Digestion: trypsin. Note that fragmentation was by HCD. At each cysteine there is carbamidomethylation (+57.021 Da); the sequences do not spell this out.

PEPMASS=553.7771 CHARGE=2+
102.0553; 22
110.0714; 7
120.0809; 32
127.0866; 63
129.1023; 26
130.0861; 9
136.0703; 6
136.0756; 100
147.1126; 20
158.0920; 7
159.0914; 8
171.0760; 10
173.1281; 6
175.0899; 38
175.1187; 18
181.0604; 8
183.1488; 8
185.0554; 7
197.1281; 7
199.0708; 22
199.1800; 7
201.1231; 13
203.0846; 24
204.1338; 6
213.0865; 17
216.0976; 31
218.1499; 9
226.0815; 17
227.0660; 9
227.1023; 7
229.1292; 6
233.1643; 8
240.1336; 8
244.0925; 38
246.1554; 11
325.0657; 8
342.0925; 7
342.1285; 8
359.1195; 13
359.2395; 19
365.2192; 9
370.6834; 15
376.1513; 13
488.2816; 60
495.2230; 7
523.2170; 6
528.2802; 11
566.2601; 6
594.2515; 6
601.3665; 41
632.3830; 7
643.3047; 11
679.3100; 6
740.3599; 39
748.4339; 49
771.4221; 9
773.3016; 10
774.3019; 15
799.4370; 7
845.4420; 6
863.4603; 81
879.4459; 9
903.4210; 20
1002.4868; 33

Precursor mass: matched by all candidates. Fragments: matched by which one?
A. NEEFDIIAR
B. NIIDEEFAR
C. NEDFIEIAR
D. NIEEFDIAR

Select C (NEDFIEIAR). Series b and y, matched ions: 5 for A, 2 for B, 9 for C and 3 for D.

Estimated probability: 99%
What each peak is: 863.46: y7, 488.28: y4, 748.43: y6, 601.37: y5, 244.09: b2, 120.08: F immonium, 216.10: a2, 102.06: E immonium, 359.24: y3, 175.12: y1, 226.08: b2-H2O, 359.12: b3, 246.16: y2, 227.07: b2-NH3, 342.09: b3-NH3, 158.09: y1-NH3, 845.44: y7-H2O, 229.13: y2-NH3